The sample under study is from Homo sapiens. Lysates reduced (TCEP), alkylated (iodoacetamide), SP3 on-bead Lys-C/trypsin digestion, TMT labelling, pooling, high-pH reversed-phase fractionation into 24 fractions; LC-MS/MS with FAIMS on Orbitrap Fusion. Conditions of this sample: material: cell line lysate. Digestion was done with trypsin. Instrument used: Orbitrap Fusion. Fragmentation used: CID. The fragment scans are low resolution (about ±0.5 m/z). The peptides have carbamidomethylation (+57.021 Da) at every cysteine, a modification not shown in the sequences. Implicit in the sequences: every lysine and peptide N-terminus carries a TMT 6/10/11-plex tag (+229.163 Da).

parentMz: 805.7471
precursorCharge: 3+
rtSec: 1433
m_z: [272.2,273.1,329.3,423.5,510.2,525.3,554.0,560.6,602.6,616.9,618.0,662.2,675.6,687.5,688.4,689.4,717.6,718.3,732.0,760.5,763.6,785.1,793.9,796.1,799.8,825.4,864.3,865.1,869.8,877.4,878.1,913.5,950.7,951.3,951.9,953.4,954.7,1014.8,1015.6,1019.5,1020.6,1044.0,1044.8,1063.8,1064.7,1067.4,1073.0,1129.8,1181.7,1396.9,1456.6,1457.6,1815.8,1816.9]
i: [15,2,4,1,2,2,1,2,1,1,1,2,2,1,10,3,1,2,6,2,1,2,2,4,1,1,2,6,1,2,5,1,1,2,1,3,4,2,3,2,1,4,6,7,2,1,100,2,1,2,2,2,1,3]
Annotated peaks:
ion	m/z
y2	272.2
b1	329.3
b7++	510.2
b3	525.3
b10++	675.6
b4	688.4
b4 13C	689.4
b11++	732.0
b12++	796.1
y6	825.4
y14++	864.3
b13++	877.4
b14++	951.3
y7	953.4
y17++	1044.0
b16++	1073.0
Candidate: VPVYPPHSENIQYFQDPR (prob. 0.99)
Chemical formula: C109[13C]4H164N27[15N]O31
Calculated mass: 2414.2222 Da
Mass error: -1.1 ppm
Share of listed intensity explained: 67%
Bond coverage: 10 of 17
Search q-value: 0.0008
Source protein: Roquin-2 (RC3H2, Q9HBD1)
Observed mass: 2414.219 Da
Order not fixed by the main ion series: P2-V3, P5-H7, S8-N10, Q15-D16, P17-R18